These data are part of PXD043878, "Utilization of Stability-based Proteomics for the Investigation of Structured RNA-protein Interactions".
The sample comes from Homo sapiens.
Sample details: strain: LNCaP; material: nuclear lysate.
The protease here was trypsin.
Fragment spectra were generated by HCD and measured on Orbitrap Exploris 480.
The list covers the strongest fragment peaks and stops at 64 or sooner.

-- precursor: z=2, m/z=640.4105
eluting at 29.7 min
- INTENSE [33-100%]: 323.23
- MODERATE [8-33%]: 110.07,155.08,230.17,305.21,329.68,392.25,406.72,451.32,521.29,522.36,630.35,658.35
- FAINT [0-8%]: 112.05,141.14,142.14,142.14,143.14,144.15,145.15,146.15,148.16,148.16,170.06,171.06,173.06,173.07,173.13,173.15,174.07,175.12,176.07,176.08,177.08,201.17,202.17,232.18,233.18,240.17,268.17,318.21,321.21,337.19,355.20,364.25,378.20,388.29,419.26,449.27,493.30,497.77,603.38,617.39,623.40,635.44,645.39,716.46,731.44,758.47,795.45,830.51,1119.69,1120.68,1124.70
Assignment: [+304.2071]-SGPVIAK[+304.2071] 90%
Theoretical neutral mass: 1278.8157 Da
Precursor mass error: -7.2 ppm
Matched intensity: 16%
Backbone bonds with an ion: 5 of 6
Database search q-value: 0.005
Protein match: Formin-binding protein 4 (FNBP4, Q8N3X1)
Observed mass: 1278.806 Da
Fragment matches:
- 305.21: whole tag
- 364.25: a1
- 392.25: b1
- 449.27: b2
- 451.32: y1
- 522.36: y2
- 617.39: a4
- 635.44: y3
- 645.39: b4
- 758.47: b5